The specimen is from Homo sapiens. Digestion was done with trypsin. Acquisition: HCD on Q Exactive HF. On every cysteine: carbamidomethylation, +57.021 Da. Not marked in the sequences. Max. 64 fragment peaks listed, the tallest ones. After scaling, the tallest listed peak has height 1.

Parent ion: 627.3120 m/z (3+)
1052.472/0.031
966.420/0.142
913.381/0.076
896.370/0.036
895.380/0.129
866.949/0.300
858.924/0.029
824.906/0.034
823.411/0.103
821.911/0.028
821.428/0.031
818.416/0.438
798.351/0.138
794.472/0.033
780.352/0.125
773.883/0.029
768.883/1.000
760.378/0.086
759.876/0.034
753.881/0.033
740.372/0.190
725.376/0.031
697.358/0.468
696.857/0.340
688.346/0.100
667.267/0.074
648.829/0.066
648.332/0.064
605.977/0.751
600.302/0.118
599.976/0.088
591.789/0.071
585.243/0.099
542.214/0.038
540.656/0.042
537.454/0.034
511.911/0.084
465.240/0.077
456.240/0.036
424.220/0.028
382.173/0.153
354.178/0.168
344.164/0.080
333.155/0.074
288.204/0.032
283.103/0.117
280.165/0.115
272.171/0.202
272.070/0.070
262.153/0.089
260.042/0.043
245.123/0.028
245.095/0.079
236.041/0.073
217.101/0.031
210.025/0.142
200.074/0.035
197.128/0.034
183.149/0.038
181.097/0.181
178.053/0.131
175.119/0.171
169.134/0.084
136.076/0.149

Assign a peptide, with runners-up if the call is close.
M[+15.9949]PVGSPLLRDNVCYSR
Conf.: 99%
Lower-ranked matches: none found

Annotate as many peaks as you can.
136.08 is imm. Y; 169.13 is internal PV-CO; 175.12 is y1+; 181.10 is b2-CH4SO+; 197.13 is internal PV; 217.10 is a2+; 245.10 is b2+; 245.12 is y2-NH3+; 262.15 is y2+; 280.17 is b3-CH4SO+; 344.16 is b3+; 424.22 is b5-CH4SO+; 585.24 is y4+; 591.79 is y9++; 605.98 is p-CH4SO+++; 688.35 is y11-NH3++; 696.86 is y11++; 697.36 is y11++ M+1; 740.37 is y12++; 759.88 is y13-H2O++; 760.38 is y13-NH3++; 768.88 is y13++; 780.35 is y6-H2O+; 798.35 is y6+; 818.42 is y14++; 866.95 is y15++; 895.38 is y7-H2O+; 913.38 is y7+

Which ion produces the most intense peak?
The peak at m/z 768.883 is the ion y13++, which here means the last 13 residues (GSPLLRDNVCYSR), charge 2+.

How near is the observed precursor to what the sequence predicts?
With a calculated m/z of 627.3100, the error comes to +3.3 ppm.